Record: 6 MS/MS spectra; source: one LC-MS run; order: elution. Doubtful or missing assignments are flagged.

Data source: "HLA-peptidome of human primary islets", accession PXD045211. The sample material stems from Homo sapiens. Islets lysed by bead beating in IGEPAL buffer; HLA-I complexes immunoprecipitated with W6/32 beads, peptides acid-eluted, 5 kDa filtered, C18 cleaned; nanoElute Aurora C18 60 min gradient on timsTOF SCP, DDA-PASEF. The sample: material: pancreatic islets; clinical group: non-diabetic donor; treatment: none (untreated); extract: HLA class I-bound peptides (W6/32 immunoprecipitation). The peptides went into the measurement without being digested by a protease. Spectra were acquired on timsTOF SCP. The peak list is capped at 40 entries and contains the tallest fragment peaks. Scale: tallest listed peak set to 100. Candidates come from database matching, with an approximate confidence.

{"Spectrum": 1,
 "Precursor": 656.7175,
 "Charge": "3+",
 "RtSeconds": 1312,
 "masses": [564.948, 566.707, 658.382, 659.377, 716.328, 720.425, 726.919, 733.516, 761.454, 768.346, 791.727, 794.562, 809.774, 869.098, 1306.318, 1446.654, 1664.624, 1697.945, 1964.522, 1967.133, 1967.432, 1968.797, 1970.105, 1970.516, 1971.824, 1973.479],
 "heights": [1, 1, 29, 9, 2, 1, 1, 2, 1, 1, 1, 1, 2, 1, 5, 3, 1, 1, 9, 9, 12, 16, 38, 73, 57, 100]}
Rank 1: no reliable match

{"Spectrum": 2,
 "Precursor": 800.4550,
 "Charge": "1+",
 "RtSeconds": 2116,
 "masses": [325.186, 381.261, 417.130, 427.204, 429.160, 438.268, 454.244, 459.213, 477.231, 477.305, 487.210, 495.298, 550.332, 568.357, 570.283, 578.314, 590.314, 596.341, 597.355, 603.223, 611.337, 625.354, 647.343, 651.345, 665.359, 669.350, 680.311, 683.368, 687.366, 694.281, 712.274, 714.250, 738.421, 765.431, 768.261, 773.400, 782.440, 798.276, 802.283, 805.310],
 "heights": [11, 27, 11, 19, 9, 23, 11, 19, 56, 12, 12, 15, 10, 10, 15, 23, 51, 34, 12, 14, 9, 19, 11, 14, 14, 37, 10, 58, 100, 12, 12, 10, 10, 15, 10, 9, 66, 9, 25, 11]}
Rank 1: IPIGGGTSV
Assignment confidence: high
Other contenders: LPLGNTSV [very low]
Mods: none
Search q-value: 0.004
Peak annotations under the best match: 325.186 int PIGG, 381.261 b4, 438.268 b5, 459.213 y6-H2O, 477.231 y6, 495.298 b6, 578.314 b7-H2O, 590.314 y7, 596.341 b7, 665.359 b8-H2O, 669.350 y8-H2O, 683.368 b8, 687.366 y8, 782.440 prec-H2O

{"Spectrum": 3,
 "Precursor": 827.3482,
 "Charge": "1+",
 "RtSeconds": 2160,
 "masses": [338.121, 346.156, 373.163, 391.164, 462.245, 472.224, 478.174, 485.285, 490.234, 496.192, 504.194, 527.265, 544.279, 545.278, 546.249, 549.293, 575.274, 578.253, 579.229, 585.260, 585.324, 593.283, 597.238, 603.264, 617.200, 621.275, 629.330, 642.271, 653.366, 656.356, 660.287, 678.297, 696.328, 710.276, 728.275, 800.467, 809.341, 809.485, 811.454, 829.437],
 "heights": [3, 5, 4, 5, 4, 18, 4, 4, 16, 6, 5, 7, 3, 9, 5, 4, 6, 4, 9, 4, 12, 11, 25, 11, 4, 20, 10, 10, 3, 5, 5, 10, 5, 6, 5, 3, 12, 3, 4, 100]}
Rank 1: VMTGTMGM
Assignment confidence: very high
Other contenders: none in contention
Mods: none
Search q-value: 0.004
Peak annotations: 338.121 y3, 391.164 int MTGT, 462.245 a5, 472.224 b5-H2O, 490.234 b5, 496.192 y5, 579.229 y6-H2O, 593.283 a6, 597.238 y6, 603.264 b6-H2O, 621.275 b6, 660.287 b7-H2O, 678.297 b7, 728.275 y7, 809.341 prec-H2O

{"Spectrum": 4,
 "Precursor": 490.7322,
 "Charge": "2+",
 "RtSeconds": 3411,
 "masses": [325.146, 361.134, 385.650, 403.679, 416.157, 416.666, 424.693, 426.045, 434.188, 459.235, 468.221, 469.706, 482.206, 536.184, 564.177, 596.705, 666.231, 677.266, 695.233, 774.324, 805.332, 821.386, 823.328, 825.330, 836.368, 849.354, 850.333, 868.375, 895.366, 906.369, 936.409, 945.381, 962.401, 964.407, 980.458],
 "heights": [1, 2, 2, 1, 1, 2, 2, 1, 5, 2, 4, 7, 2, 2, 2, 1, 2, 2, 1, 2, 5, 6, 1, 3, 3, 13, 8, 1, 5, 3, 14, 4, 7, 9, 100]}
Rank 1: no reliable match

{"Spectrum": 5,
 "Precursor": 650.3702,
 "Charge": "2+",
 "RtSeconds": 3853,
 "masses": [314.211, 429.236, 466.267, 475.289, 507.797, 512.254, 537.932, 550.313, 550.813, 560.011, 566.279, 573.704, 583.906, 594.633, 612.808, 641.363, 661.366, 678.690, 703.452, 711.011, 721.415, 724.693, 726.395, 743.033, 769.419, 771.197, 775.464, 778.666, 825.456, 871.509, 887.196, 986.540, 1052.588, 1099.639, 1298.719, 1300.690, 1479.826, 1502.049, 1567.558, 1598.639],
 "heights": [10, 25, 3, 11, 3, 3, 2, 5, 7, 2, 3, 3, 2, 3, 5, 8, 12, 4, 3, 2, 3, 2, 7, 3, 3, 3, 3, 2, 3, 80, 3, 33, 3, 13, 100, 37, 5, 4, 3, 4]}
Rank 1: SLLDPLWTLNK
Assignment confidence: high
Other contenders: none in contention
Mods: none
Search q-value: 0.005
Peak annotations: 314.211 b3, 429.236 b4, 475.289 y4, 512.254 int DPLW, 550.313 y9++, 641.363 prec-H2O++, 661.366 y5, 825.456 b7, 871.509 y7, 986.540 y8, 1099.639 y9

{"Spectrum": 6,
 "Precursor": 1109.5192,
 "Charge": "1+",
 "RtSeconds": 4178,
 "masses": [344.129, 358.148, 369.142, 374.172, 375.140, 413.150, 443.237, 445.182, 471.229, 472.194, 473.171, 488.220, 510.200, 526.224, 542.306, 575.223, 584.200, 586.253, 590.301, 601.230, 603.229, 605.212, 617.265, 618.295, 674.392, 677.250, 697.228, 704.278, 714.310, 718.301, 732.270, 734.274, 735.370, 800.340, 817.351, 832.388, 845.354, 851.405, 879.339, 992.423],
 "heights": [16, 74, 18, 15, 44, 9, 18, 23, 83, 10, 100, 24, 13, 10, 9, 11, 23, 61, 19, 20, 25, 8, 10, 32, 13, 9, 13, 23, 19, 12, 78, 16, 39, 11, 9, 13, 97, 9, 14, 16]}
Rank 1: MQDPMEIFV
Assignment confidence: high
Other contenders: none in contention
Mods: none
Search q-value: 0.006
Peak annotations: 344.129 int DPM, 358.148 int PME, 374.172 int MEI, 375.140 b3, 471.229 int PMEI, 472.194 b4, 473.171 int DPME, 603.229 b5, 618.295 int PMEIF, 704.278 a6, 732.270 b6, 735.370 y6, 817.351 a7, 832.388 y7-H2O, 845.354 b7, 992.423 b8